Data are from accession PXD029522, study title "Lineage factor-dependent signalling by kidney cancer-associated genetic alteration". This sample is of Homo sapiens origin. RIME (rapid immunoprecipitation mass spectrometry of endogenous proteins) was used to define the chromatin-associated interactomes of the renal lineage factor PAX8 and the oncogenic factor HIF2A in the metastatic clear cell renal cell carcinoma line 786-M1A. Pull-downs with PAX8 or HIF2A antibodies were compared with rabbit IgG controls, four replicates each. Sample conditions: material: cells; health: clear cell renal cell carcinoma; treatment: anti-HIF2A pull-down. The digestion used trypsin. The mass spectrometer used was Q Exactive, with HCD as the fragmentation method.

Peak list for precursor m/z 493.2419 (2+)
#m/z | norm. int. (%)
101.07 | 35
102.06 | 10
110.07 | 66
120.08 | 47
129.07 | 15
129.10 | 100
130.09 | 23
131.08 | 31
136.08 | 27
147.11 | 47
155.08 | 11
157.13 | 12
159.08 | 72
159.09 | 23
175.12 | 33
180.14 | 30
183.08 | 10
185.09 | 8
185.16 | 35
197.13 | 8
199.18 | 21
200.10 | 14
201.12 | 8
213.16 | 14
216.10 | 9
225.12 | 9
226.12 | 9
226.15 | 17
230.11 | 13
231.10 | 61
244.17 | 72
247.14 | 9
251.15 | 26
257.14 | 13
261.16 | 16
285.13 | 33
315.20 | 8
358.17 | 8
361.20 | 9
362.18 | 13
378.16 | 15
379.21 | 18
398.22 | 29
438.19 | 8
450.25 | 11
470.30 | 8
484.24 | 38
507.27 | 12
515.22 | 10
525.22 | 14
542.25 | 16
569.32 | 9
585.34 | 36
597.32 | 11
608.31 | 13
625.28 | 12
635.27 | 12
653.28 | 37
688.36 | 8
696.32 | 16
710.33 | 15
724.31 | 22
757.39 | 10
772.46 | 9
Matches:
1) TGAQIHFPD (0.99)
PTMs: none
Chemical formula: C44H64N12O14
Precursor mass error: +2.8 ppm
Explained intensity: 30%
Backbone bonds with an ion: 6 of 8
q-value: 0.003
Organism: Homo sapiens
Termini: one end was not made by the enzyme
Peak labels: 231.10 -> y2+ +PD, 378.16 -> y3+ +F, 515.22 -> y4+ +H, 159.08 -> b2+ +TG, 230.11 -> b3+ +A, 358.17 -> b4+ +Q, 608.31 -> b6+ +IH, 131.08 -> a2+, 379.21 -> internal-QIH, 398.22 -> internal-IHF, 450.25 -> internal-AQIH, 101.07 -> immonium Q, 110.07 -> immonium H, 120.08 -> immonium F